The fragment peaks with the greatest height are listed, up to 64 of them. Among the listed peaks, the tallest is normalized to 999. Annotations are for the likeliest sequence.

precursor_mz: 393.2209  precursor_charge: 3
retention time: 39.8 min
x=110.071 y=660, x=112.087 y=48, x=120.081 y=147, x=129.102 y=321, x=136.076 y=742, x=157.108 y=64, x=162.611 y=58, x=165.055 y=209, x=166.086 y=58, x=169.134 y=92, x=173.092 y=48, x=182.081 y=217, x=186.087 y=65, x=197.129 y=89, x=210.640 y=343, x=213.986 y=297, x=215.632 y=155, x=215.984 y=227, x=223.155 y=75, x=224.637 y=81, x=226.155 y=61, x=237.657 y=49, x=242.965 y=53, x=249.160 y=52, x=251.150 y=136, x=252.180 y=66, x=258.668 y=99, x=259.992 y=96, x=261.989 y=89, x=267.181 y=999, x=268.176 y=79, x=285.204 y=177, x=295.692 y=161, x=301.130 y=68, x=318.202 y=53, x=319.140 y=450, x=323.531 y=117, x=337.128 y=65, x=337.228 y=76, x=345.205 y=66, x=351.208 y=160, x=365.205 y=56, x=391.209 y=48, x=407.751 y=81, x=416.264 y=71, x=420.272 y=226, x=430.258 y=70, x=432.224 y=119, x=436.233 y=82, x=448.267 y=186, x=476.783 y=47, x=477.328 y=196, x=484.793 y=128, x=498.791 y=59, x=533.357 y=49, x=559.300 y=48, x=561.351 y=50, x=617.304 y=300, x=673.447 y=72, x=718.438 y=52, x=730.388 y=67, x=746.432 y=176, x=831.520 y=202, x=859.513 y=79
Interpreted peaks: imm(H) at 110.071, imm(R-NH3) at 112.087, imm(Y) at 136.076, y1 at 182.081, internal GQ at 186.087, b3-H2O++ at 215.632, internal LH-CO at 223.155, b3++ at 224.637, internal LH at 251.150, b2-NH3 at 268.176, b2 at 285.204, y2-H2O at 301.130, y2 at 319.140, b6-NH3++ at 365.205, a3 at 420.272, b7++ at 430.258, y3 at 432.224, internal GQLH at 436.233, b3 at 448.267, b8++ at 498.791, a4 at 533.357, b4 at 561.351, y5 at 617.304, a6 at 718.438, y6 at 730.388, b6 at 746.432, a7 at 831.520, b7 at 859.513
Hits:
#1 RKYLGQLHY - firm, 99%
Modified residues: none | Calculated mass: 1176.6404 Da | Error: +0.4 ppm | Share of listed intensity explained: 49% | Protein match: Tyrosine-protein phosphatase non-receptor type 23 (PTPN23, Q9H3S7) | Order not shown by the fragments: R1-K2, G5-Q6

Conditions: The sample comes from Homo sapiens. Recorded for this sample: extract: HLA-I bound peptides (immunoprecipitation). No digest: the peptides were measured without adding a protease. Mass spectrometer Orbitrap Fusion Lumos, fragmentation HCD.